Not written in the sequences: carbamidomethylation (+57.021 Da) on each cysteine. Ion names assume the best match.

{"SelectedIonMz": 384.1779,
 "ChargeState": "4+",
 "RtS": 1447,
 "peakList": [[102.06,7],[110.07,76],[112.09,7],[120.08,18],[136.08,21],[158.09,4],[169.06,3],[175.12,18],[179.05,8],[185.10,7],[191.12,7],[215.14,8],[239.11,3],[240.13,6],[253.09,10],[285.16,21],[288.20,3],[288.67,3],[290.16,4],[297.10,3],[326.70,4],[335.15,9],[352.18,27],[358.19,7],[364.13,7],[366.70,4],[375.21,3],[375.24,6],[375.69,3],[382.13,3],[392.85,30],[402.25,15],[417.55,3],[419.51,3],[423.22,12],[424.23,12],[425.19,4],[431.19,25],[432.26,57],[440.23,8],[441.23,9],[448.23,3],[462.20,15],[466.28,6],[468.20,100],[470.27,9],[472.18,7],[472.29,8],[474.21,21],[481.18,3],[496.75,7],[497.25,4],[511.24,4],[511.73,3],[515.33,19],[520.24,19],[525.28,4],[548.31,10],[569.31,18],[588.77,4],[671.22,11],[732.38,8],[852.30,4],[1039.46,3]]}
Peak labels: y1 at 175.12 | y3 at 375.24 | y4 at 432.26 | y5 at 569.31 | y5++ at 285.16 | y6 at 732.38 | y6++ at 366.70 | y7++ at 440.23 | y8++ at 520.24 | y9++ at 588.77 | y9+++ at 392.85 | y10+++ at 431.19 | y11+++ at 474.21 | y1-NH3 at 158.09 | y8-H2O++ at 511.24 | y8-NH3++ at 511.73 | a2 at 215.14 | int. DH at 253.09 | int. EDH-H2O at 364.13 | int. EDH at 382.13 | imm E at 102.06 | imm H at 110.07 | imm R-NH3 at 112.09 | imm F at 120.08 | imm Y at 136.08
Likeliest peptide: LEDHCFYHGTVR
Estimated probability: 99%
Elemental formula: C67H96N20O20S | Theoretical neutral mass: 1532.6830 Da | Precursor mass error: -0.4 ppm | Measured neutral mass: 1532.682 Da | Order taken from the database: T10-V11

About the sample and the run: The sample under study is from Homo sapiens. Experimental condition: strain: U2OS; material: cells; method: Q Exactive HF; fraction: F2. The digesting enzyme was trypsin. Fragmentation was done with HCD.